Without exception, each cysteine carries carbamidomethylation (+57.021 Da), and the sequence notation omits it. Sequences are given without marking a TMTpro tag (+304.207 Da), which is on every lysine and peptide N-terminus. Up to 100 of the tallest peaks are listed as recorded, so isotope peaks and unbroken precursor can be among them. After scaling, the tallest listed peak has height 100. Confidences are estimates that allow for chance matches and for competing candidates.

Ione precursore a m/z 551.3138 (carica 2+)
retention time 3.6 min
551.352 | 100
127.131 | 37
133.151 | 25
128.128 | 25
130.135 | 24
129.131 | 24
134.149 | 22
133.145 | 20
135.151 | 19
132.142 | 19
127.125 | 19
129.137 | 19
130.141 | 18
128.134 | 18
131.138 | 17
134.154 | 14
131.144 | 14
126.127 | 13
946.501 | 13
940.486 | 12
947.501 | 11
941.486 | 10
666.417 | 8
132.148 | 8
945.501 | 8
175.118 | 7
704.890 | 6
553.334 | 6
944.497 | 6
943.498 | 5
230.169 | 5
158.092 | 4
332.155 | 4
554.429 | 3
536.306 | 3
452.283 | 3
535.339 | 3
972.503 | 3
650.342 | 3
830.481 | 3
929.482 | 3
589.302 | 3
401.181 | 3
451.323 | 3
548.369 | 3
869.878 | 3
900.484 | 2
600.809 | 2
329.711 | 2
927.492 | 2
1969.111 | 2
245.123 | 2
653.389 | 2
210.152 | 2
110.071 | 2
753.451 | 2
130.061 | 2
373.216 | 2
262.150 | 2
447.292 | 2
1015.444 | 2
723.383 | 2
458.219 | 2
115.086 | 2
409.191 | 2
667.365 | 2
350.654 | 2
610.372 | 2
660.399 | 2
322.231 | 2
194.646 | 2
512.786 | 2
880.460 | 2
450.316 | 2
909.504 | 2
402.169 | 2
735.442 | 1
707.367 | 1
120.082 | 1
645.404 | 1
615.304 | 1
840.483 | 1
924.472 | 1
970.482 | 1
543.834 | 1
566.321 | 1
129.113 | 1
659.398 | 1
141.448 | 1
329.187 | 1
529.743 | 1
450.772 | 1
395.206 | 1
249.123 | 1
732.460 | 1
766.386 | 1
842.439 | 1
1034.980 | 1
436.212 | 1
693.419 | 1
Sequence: FTLSSSR (prob. 98%)
Modifications: only the fixed ones
Precursor error: -1.8 ppm
Bond coverage: 6 of 6
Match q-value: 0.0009
Precursor neutral mass: 1100.613 Da
Order not fixed by the main ion series: none
Marked peaks:
127.13 reporter ion
133.15 reporter ion
128.13 reporter ion
130.14 reporter ion
129.13 reporter ion
134.15 reporter ion
133.15 reporter ion
135.15 reporter ion
132.14 reporter ion
127.13 reporter ion
129.14 reporter ion
130.14 reporter ion
128.13 reporter ion
131.14 reporter ion
134.15 reporter ion
131.14 reporter ion
126.13 reporter ion
666.42 b3
132.15 reporter ion
175.12 y1
553.33 b2
158.09 y1-NH3
332.16 y3-NH3
452.28 b1
650.34 y6
245.12 y2-NH3
753.45 b4
262.15 y2
909.50 b6-H2O
735.44 b4-H2O
120.08 immonium F
840.48 b5
129.11 immonium R
436.21 y4

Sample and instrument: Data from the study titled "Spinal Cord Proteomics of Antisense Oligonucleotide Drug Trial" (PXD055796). Taxon: Homo sapiens. Recorded for this sample: run type: fraction series; material: spinal cord tissue; extract: high-pH reversed-phase peptide fraction; fraction: 06. The peptides come from proteins digested with trypsin. These are HCD spectra acquired on Orbitrap Astral.